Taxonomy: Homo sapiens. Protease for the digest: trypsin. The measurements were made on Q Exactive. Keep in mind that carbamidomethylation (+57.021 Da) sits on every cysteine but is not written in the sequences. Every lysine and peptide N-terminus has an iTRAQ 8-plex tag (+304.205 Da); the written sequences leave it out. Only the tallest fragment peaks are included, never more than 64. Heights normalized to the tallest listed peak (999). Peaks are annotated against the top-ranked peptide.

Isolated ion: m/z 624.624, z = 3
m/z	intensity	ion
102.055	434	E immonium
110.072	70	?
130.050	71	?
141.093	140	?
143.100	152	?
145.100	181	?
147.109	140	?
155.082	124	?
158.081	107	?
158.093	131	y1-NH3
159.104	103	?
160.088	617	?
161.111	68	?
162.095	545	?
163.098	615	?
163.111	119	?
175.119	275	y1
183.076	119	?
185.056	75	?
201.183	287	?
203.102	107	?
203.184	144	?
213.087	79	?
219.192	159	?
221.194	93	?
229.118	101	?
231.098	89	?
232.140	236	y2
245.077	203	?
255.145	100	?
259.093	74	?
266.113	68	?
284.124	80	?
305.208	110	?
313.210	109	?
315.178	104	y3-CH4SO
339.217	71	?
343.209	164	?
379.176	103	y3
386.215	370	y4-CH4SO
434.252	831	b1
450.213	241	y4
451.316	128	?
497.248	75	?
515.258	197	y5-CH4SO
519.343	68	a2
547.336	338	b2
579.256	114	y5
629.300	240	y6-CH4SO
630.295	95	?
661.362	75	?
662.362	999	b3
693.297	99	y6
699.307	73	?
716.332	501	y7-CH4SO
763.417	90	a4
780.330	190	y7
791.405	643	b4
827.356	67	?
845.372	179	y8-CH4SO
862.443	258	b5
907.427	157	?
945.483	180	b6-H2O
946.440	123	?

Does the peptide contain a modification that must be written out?
Yes, it is modified: oxidation on M12.

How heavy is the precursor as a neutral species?
1870.850 Da, found by subtracting 1.00728 from the m/z and multiplying the difference by 3.

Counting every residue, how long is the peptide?
14 residues in total.

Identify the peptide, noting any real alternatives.
ELDEATESNEAM(+15.99)GR (confidence 99%)

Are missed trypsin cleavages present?
No.